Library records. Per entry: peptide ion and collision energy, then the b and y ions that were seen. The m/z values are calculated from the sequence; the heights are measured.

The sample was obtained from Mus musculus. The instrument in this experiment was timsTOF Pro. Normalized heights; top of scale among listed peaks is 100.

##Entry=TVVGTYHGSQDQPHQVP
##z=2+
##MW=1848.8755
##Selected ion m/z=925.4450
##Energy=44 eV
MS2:
300.192 / 100 b3
343.198 / 87 y3
577.309 / 69 y5
621.324 / 60 b6
705.368 / 93 y6
758.383 / 54 b7
815.405 / 60 b8
820.395 / 79 y7
1030.495 / 13 b10
1035.485 / 60 y9
1092.507 / 49 y10

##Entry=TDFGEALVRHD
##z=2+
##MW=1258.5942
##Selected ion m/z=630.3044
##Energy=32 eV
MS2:
364.150 / 17 b3
421.172 / 25 b4
427.205 / 54 y3
526.273 / 62 y4
550.214 / 43 b5
621.251 / 27 b6
639.357 / 48 y5
710.394 / 100 y6
734.336 / 13 b7
833.404 / 24 b8
839.437 / 38 y7
896.458 / 91 y8
989.505 / 32 b9
1043.527 / 27 y9

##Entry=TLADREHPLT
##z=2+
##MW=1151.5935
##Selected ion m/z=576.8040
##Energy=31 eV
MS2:
330.202 / 56 y3
467.261 / 20 y4
557.304 / 42 b5
686.347 / 19 b6
752.405 / 21 y6
823.406 / 100 b7
867.432 / 14 y7
920.458 / 3 b8
938.469 / 26 y8
1051.553 / 12 y9

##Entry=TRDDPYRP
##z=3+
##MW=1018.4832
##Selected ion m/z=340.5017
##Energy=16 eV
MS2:
373.183 / 73 b3
435.235 / 52 y3
459.725 / 100 y7++
488.210 / 10 b4
532.288 / 49 y4
585.263 / 23 b5

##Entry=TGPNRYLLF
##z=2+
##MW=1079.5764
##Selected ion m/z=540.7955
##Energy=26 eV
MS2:
392.254 / 67 y3
526.273 / 28 b5
689.337 / 43 b6
711.419 / 18 y5
802.421 / 100 b7
825.462 / 7 y6
915.505 / 98 b8
922.515 / 48 y7
979.536 / 49 y8

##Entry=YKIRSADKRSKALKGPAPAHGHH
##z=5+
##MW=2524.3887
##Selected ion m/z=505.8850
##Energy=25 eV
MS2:
350.157 / 33 y3
412.202 / 28 y8++
440.712 / 34 y9++
487.216 / 32 y4
504.760 / 39 y10++
558.253 / 64 y5
559.825 / 68 b9++
561.351 / 51 b4
648.383 / 43 b5
655.306 / 26 y6
667.389 / 47 b11++
702.907 / 41 b12++
726.343 / 21 y7
759.449 / 38 b13++
823.497 / 46 b14++
834.447 / 100 b7
880.417 / 13 y9

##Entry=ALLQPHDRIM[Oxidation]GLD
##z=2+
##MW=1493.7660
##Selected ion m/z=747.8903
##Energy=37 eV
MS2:
298.213 / 100 b3
426.271 / 65 b4
564.270 / 86 y5
660.383 / 56 b6
720.371 / 93 y6
775.410 / 64 b7
835.398 / 52 y7
972.457 / 58 y8
1069.510 / 99 y9

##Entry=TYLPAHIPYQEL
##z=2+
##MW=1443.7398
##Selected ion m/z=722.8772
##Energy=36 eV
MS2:
475.255 / 100 b4
552.266 / 32 y4
649.319 / 45 y5
683.351 / 60 b6
762.403 / 18 y6
796.435 / 73 b7
970.499 / 57 y8
1067.552 / 40 y9

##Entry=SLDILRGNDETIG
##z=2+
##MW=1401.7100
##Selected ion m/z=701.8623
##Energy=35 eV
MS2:
316.150 / 73 b3
429.234 / 100 b4
542.318 / 12 b5
698.420 / 41 b6
755.441 / 49 b7
861.406 / 13 y8
869.484 / 28 b8
974.490 / 74 y9
984.511 / 57 b9

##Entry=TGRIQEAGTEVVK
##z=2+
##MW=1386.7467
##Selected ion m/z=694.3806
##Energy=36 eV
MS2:
315.178 / 52 b3
345.250 / 69 y3
474.292 / 65 y4
556.320 / 45 b5
575.340 / 26 y5
632.361 / 100 y6
685.363 / 71 b6
703.398 / 13 y7
756.400 / 42 b7
813.421 / 28 b8
832.441 / 40 y8
914.469 / 40 b9
960.500 / 39 y9
1043.512 / 78 b10
1073.584 / 69 y10

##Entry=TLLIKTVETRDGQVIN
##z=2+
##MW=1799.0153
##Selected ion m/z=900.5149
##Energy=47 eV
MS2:
328.223 / 82 b3
441.307 / 100 b4
569.402 / 70 b5
898.561 / 54 b8
902.469 / 28 y8
1031.512 / 65 y9

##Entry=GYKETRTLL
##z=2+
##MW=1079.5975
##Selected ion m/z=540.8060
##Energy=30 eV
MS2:
349.187 / 15 b3
478.230 / 11 b4
502.335 / 21 y4
579.277 / 11 b5
603.382 / 35 y5
732.425 / 100 y6
735.378 / 19 b6
836.426 / 13 b7
860.520 / 57 y7
949.510 / 20 b8
1023.583 / 15 y8